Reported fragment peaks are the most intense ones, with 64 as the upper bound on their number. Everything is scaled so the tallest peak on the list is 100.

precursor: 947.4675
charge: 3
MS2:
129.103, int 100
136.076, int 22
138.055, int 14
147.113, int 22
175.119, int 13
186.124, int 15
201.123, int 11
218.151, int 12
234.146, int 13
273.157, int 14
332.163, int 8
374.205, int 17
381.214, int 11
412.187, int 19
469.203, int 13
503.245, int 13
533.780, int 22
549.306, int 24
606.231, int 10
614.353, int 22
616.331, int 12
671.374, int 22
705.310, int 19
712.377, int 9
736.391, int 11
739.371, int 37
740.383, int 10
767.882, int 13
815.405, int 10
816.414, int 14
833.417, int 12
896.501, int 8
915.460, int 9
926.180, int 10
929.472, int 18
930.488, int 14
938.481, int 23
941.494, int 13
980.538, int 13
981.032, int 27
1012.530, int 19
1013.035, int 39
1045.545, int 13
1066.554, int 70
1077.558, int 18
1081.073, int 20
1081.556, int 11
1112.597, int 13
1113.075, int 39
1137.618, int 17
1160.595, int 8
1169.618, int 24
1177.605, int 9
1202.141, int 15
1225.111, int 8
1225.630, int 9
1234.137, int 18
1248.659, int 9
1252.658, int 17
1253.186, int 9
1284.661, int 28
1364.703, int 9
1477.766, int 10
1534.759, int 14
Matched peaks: 147.11 -> y1+; 234.15 -> y2+; 614.35 -> y6+; 671.37 -> y7+; 1066.55 -> y11+; 533.78 -> y11++; 1364.70 -> y14+; 739.37 -> y15++; 1534.76 -> y16+; 767.88 -> y16++; 815.41 -> b8+; 129.10 -> y1-H2O+; 1177.61 -> y12-NH3+; 1160.60 -> b11-H2O+; 381.21 -> internal PP[Oxidation]GI; 412.19 -> internal QGP[Oxidation]P[Oxidation]; 469.20 -> internal P[Oxidation]GQP[Oxidation]G; 136.08 -> Y immonium
Plausible peptides:
* QGLLQGM[Oxidation]AYTVQGP[Oxidation]P[Oxidation]GQP[Oxidation]GPQGPP[Oxidation]GISK: 35%
Observed mass: 2839.381 Da

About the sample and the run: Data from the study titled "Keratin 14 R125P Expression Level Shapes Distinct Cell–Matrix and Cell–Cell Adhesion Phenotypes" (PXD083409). The biological material was derived from Homo sapiens. Conditions of this sample: material: integrin adhesion complexes from keratinocytes; time: 72 h culture; extract: DTBP-crosslinked integrin adhesion complex isolation, in-gel trypsin digestion. enzyme=trypsin. MS/MS acquired on Q Exactive HF.